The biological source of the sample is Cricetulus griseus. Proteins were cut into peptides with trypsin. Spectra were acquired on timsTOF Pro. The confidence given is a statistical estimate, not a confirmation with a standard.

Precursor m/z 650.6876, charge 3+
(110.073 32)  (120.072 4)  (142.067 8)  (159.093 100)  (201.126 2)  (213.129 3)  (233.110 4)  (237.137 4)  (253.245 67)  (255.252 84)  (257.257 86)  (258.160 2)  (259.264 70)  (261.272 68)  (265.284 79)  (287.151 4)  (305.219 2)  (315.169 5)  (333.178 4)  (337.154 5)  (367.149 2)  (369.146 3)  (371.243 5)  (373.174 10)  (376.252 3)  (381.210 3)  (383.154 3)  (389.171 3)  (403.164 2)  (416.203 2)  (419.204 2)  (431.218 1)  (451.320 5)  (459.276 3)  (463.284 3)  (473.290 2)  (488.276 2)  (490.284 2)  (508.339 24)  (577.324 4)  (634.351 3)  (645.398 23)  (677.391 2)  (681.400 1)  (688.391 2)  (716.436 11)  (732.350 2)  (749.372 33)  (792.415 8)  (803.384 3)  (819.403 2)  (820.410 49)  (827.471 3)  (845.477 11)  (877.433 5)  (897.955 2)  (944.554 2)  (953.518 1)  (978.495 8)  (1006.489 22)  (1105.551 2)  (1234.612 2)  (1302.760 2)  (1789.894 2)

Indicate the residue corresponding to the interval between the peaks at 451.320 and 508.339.
gap=57.019; residue=glycine (G); residue mass=57.021

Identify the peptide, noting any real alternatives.
1) (tmtpro)-ASNGDAWVEAHGK(tmtpro): 90%

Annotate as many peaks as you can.
y(1) = 451.320; y(2) = 508.339; y(3) = 645.398; y(4) = 716.436; y(5) = 845.477; y(6) = 944.554; b(1) = 376.252; b(2) = 463.284; b(3) = 577.324; b(4) = 634.351; b(5) = 749.372; b(6) = 820.410; b(7) = 1006.489; b(8) = 1105.551; b(9) = 1234.612; y(5)-H2O = 827.471; b(5)-NH3 = 732.350; b(6)-NH3 = 803.384; a(6) = 792.415; a(7) = 978.495; imm. H = 110.073; imm. W = 159.093

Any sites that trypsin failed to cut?
Count: 0.